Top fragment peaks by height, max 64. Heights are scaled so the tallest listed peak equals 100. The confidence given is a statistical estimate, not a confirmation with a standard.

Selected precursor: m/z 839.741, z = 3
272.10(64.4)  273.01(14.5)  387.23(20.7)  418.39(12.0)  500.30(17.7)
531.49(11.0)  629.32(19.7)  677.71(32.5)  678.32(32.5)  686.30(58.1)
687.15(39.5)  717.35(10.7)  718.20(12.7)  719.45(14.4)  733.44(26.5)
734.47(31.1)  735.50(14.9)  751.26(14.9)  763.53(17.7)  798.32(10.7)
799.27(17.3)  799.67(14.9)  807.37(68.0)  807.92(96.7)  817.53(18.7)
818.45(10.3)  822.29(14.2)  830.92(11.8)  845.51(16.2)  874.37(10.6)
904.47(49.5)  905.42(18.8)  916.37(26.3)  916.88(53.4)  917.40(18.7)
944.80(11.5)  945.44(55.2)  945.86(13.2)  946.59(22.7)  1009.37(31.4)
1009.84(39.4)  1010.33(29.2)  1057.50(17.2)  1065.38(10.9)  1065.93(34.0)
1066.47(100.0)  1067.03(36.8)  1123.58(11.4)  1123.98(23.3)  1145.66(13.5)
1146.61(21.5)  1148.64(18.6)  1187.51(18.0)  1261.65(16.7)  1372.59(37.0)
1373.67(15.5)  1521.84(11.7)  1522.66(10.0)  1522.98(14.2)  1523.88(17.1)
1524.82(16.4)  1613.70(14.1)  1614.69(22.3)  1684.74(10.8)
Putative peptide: (+304.21)-TNDSDGYESVQIAFGEIDPR
Assignment confidence: 90%
Chemical formula: C102[13C]7H166N26[15N]2O40 | Bonds covered: 10 of 19 | From protein: Large ribosomal subunit protein uL3 (rplC, A0A291QEC9) | Residues: 43-62 | Protein's organism: Streptomyces formicae | Precursor neutral mass: 2516.201 Da | Order not fixed by the main ion series: T1-Y7, E8-V10, P19-R20
Peaks accounted for: [(272.10, "y2"), (387.23, "y3"), (500.30, "y4"), (629.32, "y5"), (677.71, "b10-H2O++"), (686.30, "y6"), (751.26, "b11++"), (798.32, "b12-H2O++"), (807.37, "b12++"), (904.47, "y8"), (905.42, "y8 isotope"), (916.88, "b14++"), (945.44, "b15++"), (1009.84, "b16++"), (1057.50, "b7"), (1066.47, "b17++"), (1123.98, "b18++"), (1145.66, "y10"), (1372.59, "b10"), (1373.67, "b10 isotope"), (1613.70, "b12"), (1684.74, "b13")]

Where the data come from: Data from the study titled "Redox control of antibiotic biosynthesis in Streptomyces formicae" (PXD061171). The sample was obtained from Streptomyces formicae. Sample details: material: whole-cell biomass; medium: SFM agar; time: 5 days growth. The peptides come from proteins digested with trypsin. Spectra were acquired by CID fragmentation; the instrument was Orbitrap Eclipse. Fragment m/z values are accurate only to about 0.5.